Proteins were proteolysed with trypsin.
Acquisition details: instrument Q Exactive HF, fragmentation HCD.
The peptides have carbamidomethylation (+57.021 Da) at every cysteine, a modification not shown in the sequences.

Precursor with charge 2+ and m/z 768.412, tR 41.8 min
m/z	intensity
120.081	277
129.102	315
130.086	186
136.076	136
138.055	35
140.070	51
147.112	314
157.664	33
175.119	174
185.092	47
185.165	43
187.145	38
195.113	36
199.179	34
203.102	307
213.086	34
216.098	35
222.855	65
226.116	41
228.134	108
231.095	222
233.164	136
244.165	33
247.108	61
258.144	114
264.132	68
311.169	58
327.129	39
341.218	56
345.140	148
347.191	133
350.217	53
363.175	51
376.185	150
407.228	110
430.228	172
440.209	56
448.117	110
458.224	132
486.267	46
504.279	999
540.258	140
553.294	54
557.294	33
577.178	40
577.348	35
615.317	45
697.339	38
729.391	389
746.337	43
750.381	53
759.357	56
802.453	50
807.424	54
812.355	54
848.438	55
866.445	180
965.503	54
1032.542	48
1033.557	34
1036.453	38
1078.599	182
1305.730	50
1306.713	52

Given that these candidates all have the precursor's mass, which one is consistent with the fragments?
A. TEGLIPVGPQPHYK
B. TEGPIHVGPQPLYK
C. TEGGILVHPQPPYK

Answer C: TEGGILVHPQPPYK. Series b and y, matched ions: 3 for A, 5 for B and 13 for C.

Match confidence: 0.99
Marked peaks:
  147.112 y1
  407.228 y3
  504.279 y4
  729.391 y6
  866.445 y7
  965.503 y8
  1078.599 y9
  1305.730 y12
  231.095 b2
  345.140 b4
  458.224 b5
  807.424 b8
  1032.542 b10
  129.102 y1-H2O
  130.086 y1-NH3
  486.267 y4-H2O
  615.317 y5-NH3
  213.086 b2-H2O
  327.129 b4-H2O
  440.209 b5-H2O
  553.294 b6-H2O
  203.102 a2
  430.228 a5
  195.113 PP internal
  226.116 PQ internal
  228.134 GGI internal
  341.218 GGIL internal
  350.217 LVH internal
  363.175 HPQ internal
  136.076 Imm-Y